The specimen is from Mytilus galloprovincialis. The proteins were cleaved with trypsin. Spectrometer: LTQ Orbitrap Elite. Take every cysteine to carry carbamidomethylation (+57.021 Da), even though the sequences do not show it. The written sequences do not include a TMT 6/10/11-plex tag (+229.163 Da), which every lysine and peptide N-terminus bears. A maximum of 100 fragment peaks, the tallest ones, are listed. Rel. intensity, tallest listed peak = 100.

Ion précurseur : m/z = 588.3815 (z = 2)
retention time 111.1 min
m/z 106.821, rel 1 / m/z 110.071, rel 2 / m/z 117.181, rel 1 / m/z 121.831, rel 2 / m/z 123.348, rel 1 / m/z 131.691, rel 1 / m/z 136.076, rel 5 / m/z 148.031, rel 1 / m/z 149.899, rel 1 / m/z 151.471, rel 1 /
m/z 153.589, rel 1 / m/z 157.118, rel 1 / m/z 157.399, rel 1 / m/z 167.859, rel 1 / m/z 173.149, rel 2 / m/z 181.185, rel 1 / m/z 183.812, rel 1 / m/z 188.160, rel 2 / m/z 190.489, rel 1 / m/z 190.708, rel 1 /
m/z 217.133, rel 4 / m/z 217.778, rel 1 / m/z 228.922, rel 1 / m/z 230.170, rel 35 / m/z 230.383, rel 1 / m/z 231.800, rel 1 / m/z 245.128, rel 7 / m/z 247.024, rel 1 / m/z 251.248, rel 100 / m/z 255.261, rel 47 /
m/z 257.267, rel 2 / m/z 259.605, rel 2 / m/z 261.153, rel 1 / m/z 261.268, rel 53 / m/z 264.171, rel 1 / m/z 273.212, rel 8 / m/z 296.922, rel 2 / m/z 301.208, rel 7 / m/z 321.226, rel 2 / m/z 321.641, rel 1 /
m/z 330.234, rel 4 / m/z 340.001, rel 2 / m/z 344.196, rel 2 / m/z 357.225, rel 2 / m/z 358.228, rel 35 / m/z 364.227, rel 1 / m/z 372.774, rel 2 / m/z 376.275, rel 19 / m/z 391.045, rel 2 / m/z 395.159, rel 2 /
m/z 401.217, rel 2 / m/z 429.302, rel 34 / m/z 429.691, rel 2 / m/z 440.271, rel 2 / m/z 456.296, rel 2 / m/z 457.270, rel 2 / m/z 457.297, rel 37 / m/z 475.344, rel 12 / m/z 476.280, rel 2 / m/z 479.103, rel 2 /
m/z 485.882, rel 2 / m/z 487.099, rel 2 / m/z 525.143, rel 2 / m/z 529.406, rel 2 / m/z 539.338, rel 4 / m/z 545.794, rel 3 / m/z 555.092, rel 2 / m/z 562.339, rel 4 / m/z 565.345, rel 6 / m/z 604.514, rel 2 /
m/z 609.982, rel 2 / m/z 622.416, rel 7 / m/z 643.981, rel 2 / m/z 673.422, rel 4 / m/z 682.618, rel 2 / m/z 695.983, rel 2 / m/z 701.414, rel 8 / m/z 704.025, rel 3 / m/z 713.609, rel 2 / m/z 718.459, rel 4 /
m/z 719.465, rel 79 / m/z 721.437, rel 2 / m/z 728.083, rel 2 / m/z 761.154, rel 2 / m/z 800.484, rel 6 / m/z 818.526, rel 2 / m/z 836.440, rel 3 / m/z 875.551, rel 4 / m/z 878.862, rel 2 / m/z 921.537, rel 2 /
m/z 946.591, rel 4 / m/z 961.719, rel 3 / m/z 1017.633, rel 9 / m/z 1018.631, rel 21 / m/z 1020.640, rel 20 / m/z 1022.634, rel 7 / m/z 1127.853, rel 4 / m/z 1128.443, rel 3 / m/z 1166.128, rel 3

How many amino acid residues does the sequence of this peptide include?
7 residues long.

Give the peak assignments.
230.17 [tag ion] | 273.21 [a1] | 301.21 [b1] | 330.23 [a2] | 344.20 [int(VPF)] | 358.23 [b2] | 376.28 [y1] | 401.22 [int(GVPF)] | 429.30 [a3] | 457.30 [b3] | 475.34 [y2] | 622.42 [y3] | 673.42 [a5] | 701.41 [b5] | 719.47 [y4] | 800.48 [b6] | 818.53 [y5] | 875.55 [y6]

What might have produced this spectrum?
AGVPFVK [99%]

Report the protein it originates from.
fructose-bisphosphate aldolase (G5D8W3), residues 31 to 37.

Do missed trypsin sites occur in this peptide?
None.

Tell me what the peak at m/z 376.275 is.
m/z 376.275 is labelled y1, which refers to the last residue (K), charge 1+.